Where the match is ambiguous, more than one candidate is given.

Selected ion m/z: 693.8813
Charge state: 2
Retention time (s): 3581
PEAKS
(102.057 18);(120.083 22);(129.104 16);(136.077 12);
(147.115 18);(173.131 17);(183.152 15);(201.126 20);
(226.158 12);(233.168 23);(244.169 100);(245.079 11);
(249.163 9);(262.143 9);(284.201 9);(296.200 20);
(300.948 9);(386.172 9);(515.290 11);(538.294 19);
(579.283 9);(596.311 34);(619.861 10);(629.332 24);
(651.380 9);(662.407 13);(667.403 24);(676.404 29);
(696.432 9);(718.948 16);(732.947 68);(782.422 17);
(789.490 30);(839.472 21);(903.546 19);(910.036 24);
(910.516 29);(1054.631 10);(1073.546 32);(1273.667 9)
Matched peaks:
| m/z | ion |
|---|---|
| 147.115 | y1 +K |
| 262.143 | y2 +D |
| 538.294 | y4 +YL |
| 651.380 | y5 +I |
| 782.422 | y6 +M |
| 1073.546 | y8 +YQ |
| 1273.667 | y10 +SI |
| 201.126 | b2 +LS |
| 129.104 | y1-H2O |
| 296.200 | b3-H2O |
| 173.131 | a2 |
| 136.077 | immonium Y |
Putative peptide: LSIYQMIYLDK (high)
Modifications: none
Formula: C65H103N13O18S
Mass error: +15.5 ppm
Share of listed intensity explained: 24%
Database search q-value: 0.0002
Probable co-eluting peptide: LGIAQAIIHHPSLLILDEPLNGVDPK, 4+, precursor 694.16. Ions: y2 244.169, b3 284.201, y5 515.290, y6 629.332, y8 839.472, b10 1054.631

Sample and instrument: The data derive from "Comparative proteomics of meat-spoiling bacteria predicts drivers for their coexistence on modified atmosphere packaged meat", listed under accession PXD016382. Sample conditions: material: bacterial cells; medium: meat simulation medium; time: exponential growth phase. Protein digestion was performed with trypsin. The mass spectrometer used was Q Exactive HF-X, with HCD as the fragmentation method.